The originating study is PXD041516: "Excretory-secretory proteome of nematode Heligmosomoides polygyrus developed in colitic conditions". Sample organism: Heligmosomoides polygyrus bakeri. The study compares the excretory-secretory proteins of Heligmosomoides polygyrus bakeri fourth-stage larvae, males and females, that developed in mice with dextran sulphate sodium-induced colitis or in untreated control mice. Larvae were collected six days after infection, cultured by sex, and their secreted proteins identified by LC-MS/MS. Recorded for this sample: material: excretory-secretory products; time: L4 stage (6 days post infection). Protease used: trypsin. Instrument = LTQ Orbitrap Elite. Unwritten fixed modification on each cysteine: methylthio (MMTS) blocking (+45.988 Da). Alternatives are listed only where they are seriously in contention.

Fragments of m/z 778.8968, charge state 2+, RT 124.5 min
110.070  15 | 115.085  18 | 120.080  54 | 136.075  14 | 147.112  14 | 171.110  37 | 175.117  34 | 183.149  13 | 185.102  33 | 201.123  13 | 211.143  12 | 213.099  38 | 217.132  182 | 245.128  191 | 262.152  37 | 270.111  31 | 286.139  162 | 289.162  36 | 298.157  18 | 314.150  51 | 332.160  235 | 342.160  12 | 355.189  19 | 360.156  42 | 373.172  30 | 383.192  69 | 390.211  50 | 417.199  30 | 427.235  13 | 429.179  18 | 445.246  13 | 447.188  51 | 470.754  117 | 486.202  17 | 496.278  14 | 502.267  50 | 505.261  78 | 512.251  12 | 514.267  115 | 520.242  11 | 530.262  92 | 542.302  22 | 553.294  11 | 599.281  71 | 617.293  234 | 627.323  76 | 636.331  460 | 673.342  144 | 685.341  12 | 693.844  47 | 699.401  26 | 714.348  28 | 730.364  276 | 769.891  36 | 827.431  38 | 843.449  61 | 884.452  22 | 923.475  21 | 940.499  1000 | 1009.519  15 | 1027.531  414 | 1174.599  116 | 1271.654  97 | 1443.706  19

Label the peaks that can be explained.
175.117 -> y1 +R, 289.162 -> y2 +N, 390.211 -> y3 +T, 673.342 -> y5 +PW, 730.364 -> y6 +G, 843.449 -> y7 +L, 940.499 -> y8 +P, 470.754 -> y8++, 1027.531 -> y9 +S, 514.267 -> y9++, 1174.599 -> y10 +F, 1271.654 -> y11 +P, 636.331 -> y11++, 693.844 -> y12++ +D, 1443.706 -> y13 +G, 171.110 -> b2 +LG, 286.139 -> b3 +D, 383.192 -> b4 +P, 530.262 -> b5 +F, 617.293 -> b6 +S, 714.348 -> b7 +P, 827.431 -> b8 +L, 884.452 -> b9 +G, 923.475 -> y8-NH3, 1009.519 -> y9-H2O, 505.261 -> y9-H2O++, 627.323 -> y11-H2O++, 512.251 -> b5-H2O, 599.281 -> b6-H2O, 502.267 -> a5, 769.891 -> p-H2O++, 183.149 -> int(PL-CO), 211.143 -> int(PL), 217.132 -> int(PF-CO), 245.128 -> int(PF), 270.111 -> int(GDP), 314.150 -> int(PFS-H2O), 332.160 -> int(PFS), 360.156 -> int(DPF), 445.246 -> int(FSPL), 447.188 -> int(DPFS), 542.302 -> int(PFSPL), 120.080 -> immonium F

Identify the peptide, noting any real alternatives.
LGDPFSPLGPWTNR [0.99]

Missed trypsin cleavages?
None.